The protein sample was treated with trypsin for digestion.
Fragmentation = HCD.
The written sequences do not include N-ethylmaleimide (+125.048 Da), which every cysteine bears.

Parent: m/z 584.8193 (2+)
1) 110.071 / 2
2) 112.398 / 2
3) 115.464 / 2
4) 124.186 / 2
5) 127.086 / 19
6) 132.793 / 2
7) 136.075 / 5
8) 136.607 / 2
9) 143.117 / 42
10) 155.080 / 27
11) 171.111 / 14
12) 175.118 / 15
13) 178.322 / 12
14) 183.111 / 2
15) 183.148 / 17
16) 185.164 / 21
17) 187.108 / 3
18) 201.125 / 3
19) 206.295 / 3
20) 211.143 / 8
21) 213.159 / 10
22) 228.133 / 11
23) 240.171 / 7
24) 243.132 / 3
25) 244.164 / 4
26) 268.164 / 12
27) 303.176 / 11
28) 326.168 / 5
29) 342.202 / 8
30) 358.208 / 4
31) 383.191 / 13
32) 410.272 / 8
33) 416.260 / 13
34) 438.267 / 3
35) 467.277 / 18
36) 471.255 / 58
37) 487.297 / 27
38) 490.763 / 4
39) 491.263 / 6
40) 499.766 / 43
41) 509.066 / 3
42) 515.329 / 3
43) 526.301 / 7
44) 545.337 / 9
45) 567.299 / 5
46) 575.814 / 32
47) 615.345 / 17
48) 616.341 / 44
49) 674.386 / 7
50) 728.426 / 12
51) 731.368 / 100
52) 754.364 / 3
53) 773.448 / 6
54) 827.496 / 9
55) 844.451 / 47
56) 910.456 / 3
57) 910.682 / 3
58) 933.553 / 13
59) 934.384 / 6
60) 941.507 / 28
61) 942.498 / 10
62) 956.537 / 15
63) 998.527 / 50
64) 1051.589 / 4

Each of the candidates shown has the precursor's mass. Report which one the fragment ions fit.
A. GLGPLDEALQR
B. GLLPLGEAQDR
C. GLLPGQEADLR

GLGPLDEALQR, choice A. In terms of matched b and y ions, the counts are 14 for A, 4 for B and 6 for C.

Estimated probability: 0.99
Fragment ions: 175.118 = y1 | 303.176 = y2 | 416.260 = y3 | 487.297 = y4 | 616.341 = y5 | 731.368 = y6 | 844.451 = y7 | 941.507 = y8 | 471.255 = y8 2+ | 998.527 = y9 | 499.766 = y9 2+ | 171.111 = b2 | 228.133 = b3 | 438.267 = b5 | 490.763 = y9-H2O 2+ | 143.117 = a2 | 410.272 = a5 | 575.814 = precursor-H2O 2+ | 127.086 = GP-CO internal | 155.080 = GP internal | 183.148 = PL-CO internal | 211.143 = PL internal | 268.164 = LGP internal | 326.168 = PLD internal | 383.191 = GPLD internal
Likely interfering peptide: VIEVLGSINPK [z=2] - 213.159 = b2 | 244.164 = y2 | 342.202 = b3 | 358.208 = y3 | 615.345 = y6 | 728.426 = y7 | 827.496 = y8 | 956.537 = y9